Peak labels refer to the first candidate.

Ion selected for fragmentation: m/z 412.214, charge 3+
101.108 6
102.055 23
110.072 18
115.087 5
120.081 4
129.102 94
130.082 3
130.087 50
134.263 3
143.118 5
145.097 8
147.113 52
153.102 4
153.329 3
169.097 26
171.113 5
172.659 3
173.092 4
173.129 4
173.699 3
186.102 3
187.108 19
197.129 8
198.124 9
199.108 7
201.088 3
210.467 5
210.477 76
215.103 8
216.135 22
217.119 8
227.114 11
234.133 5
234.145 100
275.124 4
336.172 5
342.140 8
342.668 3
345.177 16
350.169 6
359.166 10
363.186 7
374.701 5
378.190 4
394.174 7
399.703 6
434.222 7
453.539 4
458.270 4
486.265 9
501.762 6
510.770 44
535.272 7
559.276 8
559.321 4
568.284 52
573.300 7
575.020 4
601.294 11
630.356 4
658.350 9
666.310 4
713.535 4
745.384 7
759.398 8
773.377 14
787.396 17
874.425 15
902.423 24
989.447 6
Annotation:
y1 147.113
y2 234.145
y3 363.186
y4 434.222
y5 535.272
y9++ 510.770
y10++ 568.284
b2 215.103
y1-H2O 129.102
y1-NH3 130.087
y2-H2O 216.135
y2-NH3 217.119
y3-H2O 345.177
y3-H2O++ 173.092
y9-H2O++ 501.762
y10-H2O++ 559.276
a2 187.108
AE internal 201.088
DSR internal 359.166
SRLE internal 486.265
immonium K 101.108
immonium E 102.055
Peptide matches:
#1 VDSRLETAESK: firm, 99%
Chemical formula: C50H87N15O21; Share of listed intensity explained: 57%; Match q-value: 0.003; Neutral mass: 1233.620 Da; Order taken from the database: S3-E6

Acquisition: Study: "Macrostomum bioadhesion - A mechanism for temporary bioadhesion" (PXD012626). Organism of origin: Macrostomum lignano. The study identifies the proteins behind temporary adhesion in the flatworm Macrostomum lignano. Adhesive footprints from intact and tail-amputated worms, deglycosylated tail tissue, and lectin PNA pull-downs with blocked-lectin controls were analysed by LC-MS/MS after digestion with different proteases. Sample details: strain: DV1. Enzymatic digestion was performed using trypsin. The spectra come from Q Exactive, and fragmentation was by HCD.